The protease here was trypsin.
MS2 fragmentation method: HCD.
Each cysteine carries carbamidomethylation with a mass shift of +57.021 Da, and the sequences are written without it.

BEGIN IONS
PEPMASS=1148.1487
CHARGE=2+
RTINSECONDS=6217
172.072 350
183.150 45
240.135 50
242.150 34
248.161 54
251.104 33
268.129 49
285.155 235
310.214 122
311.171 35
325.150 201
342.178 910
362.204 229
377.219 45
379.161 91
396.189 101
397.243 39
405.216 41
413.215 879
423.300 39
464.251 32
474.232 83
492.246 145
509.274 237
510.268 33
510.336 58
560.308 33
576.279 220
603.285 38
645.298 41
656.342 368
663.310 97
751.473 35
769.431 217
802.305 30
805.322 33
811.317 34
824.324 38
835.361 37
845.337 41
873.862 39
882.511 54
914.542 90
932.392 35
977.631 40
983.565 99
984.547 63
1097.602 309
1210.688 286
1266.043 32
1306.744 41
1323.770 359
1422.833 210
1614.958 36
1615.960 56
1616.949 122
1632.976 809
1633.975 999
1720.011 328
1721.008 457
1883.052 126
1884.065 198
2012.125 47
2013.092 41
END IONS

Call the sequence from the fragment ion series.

A neutral mass of 2294.283 Da follows from the precursor at m/z 1148.1487 with charge 2+.

y fragments, read from the C-terminus, starting with one water and one proton (19.018):
y2 248.161: +229.143 = a gap that fits K + T (order open)
y3 362.204: +114.043 = N
y4 509.274: +147.070 = F
y5 656.342: +147.068 = F
y6 769.431: +113.089 = L/I
y7 882.511: +113.080 = L/I
y8 983.565: +101.054 = T
y9 1097.602: +114.037 = N
y10 1210.688: +113.086 = L/I
y11 1323.770: +113.082 = L/I
y12 1422.833: +99.063 = V
y14 1632.976: +210.143 = a gap that fits L/I + P (order open)
y15 1720.011: +87.035 = S
Delta mass, final y ion to intact peptide (MH+): 575.28 = an unassigned stretch

b ladder as read from the N-terminus, with a proton (1.007) as the base:
b? 172.072: +171.065 = a gap that fits G + N (order open)
b? 285.155: +113.083 = L/I
b? 342.178: +57.023 = G
b? 413.215: +71.037 = A
b? 576.279: +163.064 = Y
b? 663.310: +87.031 = S

Reading, N- to C-terminus: {171.065}LGAYS{210.143}VLLNTLLFFN{229.143} (unresolved stretches are given as masses). I and L are not distinguished.

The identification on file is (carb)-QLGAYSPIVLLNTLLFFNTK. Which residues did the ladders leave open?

The gap of 171.065 is (carb)-Q, calculated 171.064.
The gap of 210.143 is PI, calculated 210.137.
The gap of 229.143 is TK, calculated 229.143.
The whole peptide comes to 2294.267 Da, against 2294.283 measured.

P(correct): 0.99
Assignments:
- b1, 172.072
- internal LGA, 242.150
- y2, 248.161
- internal YS, 251.104
- b2-NH3, 268.129
- b2, 285.155
- internal PIV, 310.214
- b3-NH3, 325.150
- b3, 342.178
- y3, 362.204
- internal GAYS, 379.161
- b4-NH3, 396.189
- internal SPIV, 397.243
- internal LGAY, 405.216
- b4, 413.215
- internal PIVL, 423.300
- y4-NH3, 492.246
- y4, 509.274
- b5, 576.279
- b6-H2O, 645.298
- y5, 656.342
- b6, 663.310
- y6, 769.431
- y7, 882.511
- y8, 983.565
- y9, 1097.602
- y10, 1210.688
- y11-NH3, 1306.744
- y11, 1323.770
- y12, 1422.833
- y14-H2O, 1614.958
- y14-NH3, 1615.960
- y14, 1632.976
- y14 13C, 1633.975
- y15, 1720.011
- y15 13C, 1721.008